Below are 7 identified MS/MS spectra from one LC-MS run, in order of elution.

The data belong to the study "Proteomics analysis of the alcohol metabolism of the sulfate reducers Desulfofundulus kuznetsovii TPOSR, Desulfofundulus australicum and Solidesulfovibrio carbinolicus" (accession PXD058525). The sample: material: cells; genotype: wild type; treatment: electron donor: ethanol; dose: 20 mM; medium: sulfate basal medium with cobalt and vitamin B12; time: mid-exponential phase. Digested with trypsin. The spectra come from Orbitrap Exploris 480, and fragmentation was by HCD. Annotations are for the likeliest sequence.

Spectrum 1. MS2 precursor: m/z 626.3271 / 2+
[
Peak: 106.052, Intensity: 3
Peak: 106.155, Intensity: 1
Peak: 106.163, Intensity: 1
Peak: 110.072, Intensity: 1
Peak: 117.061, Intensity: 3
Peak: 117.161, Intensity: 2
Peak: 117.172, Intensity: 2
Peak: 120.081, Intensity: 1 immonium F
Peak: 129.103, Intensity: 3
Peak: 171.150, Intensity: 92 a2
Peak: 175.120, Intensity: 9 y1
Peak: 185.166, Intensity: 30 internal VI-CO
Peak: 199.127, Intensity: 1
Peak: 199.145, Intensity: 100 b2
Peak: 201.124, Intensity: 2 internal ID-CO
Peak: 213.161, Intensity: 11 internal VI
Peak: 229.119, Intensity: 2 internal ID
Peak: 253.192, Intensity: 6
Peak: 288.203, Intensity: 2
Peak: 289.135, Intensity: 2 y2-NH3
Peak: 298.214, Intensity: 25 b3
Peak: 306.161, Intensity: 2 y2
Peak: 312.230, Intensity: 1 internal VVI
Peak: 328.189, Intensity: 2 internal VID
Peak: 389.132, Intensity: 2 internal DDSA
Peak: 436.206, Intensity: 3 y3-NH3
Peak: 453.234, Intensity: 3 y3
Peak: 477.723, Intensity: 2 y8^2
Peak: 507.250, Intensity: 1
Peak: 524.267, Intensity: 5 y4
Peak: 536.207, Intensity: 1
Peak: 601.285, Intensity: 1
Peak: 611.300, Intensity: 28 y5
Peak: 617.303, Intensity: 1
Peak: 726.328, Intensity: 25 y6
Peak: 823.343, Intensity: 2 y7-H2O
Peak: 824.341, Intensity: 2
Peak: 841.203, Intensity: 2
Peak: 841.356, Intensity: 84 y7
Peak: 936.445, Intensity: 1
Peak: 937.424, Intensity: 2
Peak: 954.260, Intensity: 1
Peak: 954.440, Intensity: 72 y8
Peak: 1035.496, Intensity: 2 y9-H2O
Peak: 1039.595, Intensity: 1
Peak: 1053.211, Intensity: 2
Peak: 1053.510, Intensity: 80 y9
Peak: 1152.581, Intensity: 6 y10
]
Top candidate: VVVIDDSAFMR
Reliability: secure, 99%
Intensity explained: 94%

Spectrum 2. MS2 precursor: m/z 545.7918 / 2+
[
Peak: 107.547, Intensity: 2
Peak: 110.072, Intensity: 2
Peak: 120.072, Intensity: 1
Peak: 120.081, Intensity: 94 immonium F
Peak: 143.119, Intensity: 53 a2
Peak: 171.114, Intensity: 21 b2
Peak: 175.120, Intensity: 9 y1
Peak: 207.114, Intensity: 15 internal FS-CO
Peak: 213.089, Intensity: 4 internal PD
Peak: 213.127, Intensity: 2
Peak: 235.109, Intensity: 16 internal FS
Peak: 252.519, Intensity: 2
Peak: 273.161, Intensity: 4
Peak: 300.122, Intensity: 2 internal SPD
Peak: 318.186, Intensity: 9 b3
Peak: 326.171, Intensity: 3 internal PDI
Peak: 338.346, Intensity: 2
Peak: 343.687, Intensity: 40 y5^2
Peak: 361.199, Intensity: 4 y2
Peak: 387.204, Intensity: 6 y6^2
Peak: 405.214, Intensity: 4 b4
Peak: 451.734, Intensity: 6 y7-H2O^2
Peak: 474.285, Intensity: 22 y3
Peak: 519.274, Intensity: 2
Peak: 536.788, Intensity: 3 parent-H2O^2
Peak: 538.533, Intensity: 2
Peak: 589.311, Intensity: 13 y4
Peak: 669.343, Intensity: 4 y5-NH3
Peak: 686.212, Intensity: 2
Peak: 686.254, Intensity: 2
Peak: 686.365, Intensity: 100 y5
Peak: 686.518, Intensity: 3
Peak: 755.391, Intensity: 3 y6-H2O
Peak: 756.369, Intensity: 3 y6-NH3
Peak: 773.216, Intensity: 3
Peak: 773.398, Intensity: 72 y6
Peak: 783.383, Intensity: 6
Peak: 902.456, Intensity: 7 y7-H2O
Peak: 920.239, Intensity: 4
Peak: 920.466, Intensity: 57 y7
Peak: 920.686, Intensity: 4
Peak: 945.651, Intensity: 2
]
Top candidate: GLFSPDIWR
Reliability: secure, 99%
Intensity explained: 93%

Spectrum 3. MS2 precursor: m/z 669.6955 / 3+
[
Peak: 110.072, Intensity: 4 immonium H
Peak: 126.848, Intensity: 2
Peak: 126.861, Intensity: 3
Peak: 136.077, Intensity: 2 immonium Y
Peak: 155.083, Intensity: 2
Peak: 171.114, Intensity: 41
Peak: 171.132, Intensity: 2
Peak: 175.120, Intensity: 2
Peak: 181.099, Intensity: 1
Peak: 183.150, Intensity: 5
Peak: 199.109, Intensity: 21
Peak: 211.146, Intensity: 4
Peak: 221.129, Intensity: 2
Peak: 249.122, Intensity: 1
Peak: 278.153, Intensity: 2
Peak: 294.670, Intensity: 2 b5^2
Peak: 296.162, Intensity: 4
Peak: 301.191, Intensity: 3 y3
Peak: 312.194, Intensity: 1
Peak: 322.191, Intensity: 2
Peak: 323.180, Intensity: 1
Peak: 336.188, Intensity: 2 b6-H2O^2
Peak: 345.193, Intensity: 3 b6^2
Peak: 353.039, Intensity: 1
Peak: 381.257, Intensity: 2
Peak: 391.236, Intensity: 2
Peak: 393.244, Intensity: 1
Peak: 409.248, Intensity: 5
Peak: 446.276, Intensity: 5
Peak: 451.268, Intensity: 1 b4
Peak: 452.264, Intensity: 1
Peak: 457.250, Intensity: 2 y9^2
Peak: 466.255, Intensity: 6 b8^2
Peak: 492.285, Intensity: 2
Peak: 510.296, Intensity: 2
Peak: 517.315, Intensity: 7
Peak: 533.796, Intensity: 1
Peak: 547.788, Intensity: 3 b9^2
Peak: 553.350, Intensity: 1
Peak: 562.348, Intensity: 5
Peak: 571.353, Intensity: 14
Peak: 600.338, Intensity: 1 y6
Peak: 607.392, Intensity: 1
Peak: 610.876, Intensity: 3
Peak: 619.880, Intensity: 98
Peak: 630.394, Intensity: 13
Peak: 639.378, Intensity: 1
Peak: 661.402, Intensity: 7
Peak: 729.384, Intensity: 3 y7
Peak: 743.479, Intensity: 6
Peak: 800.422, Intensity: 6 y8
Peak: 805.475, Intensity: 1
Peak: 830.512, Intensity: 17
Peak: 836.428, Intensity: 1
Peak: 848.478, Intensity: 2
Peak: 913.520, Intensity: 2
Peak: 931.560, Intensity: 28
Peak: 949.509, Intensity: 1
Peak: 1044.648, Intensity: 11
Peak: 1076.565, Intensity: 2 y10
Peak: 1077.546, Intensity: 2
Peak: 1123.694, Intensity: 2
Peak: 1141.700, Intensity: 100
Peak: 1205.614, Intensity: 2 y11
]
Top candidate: HTVLHTLEYLAEALDGPK
Reliability: probable, 90%
Intensity explained: 9%
Looks chimeric with: TPPLTSILAGITR (2+), giving 175.120 (y1), 199.109 (b2), 296.162 (b3), 409.248 (b4), 446.276 (y4), 510.296 (b5), 517.315 (y5), 630.394 (y6), 743.479 (y7), 830.512 (y8), 931.560 (y9), 1044.648 (y10), 1141.700 (y11)

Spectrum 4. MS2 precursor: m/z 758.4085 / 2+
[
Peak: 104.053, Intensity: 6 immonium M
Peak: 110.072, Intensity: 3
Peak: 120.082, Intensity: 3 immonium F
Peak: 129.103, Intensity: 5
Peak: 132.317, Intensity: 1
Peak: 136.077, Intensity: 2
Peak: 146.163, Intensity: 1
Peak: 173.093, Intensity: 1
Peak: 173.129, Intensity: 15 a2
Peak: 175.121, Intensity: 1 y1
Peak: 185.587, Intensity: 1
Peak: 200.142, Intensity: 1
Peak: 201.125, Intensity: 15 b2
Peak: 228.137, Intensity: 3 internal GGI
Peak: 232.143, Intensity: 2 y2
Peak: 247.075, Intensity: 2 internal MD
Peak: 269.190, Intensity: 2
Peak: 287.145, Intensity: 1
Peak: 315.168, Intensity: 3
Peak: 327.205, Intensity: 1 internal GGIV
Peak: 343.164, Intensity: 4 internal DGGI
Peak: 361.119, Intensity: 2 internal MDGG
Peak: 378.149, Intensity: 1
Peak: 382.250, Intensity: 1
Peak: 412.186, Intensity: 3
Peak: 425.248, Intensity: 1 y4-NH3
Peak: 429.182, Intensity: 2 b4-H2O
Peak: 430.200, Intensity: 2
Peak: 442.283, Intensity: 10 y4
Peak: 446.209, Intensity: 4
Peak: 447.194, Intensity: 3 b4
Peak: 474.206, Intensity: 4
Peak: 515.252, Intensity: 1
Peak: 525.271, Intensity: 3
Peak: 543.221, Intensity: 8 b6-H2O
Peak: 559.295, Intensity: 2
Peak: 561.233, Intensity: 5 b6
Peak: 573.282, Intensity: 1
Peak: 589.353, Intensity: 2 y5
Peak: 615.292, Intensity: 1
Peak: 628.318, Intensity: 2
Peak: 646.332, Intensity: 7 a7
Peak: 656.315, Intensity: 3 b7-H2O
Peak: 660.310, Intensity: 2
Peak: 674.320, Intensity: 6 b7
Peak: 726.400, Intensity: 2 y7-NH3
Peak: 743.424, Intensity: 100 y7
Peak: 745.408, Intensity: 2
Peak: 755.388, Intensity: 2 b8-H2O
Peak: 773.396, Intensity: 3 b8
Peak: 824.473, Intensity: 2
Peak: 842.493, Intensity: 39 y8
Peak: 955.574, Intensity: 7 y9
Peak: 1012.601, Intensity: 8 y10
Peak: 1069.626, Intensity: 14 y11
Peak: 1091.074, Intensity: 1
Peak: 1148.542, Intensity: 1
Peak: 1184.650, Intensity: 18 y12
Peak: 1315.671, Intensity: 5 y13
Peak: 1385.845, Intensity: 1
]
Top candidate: SLMDGGIVPGFPLGR
Reliability: secure, 99%
Intensity explained: 84%

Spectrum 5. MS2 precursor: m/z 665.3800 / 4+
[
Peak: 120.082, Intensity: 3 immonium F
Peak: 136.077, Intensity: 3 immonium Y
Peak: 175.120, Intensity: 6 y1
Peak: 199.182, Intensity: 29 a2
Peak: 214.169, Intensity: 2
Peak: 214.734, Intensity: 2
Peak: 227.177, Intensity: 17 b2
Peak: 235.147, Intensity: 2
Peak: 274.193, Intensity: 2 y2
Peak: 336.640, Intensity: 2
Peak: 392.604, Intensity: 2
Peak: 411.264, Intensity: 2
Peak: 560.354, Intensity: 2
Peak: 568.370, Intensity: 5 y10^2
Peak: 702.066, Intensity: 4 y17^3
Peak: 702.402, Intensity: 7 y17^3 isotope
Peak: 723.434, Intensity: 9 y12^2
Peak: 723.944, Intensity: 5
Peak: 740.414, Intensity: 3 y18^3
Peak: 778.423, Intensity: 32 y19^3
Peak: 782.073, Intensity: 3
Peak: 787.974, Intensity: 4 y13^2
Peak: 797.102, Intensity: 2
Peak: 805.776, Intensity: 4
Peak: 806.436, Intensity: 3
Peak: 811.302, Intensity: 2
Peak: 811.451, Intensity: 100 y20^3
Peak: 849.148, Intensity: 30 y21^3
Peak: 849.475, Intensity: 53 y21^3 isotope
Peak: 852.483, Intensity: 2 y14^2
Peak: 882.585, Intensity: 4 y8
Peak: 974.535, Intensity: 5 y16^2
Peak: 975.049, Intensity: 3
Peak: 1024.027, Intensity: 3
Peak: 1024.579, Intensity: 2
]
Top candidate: ILVNDRPFEEYFPRPTLLAIVR
Reliability: secure, 99%
Intensity explained: 89%

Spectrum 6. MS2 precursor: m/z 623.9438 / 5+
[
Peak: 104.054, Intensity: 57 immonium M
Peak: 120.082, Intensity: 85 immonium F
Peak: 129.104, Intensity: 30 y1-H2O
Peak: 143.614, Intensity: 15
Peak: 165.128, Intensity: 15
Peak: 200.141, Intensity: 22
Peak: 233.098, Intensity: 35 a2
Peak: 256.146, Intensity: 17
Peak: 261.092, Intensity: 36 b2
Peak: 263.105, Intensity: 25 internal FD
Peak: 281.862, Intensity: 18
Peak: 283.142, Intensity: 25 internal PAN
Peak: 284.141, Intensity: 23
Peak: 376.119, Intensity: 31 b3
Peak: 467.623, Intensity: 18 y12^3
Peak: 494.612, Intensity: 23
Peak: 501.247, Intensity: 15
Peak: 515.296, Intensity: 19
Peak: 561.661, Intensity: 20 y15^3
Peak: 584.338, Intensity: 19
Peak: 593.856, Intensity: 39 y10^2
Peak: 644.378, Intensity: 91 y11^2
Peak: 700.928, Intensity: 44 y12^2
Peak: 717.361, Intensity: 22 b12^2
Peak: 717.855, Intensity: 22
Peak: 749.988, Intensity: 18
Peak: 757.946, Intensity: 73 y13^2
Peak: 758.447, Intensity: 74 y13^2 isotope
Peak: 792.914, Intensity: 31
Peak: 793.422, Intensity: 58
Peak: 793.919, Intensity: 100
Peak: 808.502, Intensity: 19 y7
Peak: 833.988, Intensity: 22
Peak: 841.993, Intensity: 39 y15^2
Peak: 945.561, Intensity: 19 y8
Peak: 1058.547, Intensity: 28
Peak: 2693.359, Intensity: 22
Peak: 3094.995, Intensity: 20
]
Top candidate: MEDVLKIDNLFDPANITLQHHVLQALK
Reliability: probable, 90%
Intensity explained: 61%

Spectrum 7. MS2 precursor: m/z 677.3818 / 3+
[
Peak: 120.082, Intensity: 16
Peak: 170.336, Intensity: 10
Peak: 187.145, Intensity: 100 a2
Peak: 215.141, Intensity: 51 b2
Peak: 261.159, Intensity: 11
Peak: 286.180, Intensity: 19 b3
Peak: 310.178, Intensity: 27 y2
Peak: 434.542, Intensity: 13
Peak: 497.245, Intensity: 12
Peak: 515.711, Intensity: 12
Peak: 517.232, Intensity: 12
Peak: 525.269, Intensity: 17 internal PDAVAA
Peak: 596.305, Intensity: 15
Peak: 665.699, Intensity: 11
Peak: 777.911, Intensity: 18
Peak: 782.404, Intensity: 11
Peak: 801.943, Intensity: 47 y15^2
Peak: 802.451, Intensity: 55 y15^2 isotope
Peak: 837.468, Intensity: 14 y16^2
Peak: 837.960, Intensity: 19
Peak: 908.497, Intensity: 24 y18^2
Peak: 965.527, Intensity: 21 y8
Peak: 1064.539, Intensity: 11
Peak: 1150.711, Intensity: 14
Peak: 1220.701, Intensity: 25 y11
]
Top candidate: TLAAAPDAVAAIIDKALDYK
Reliability: probable, 90%
Intensity explained: 68%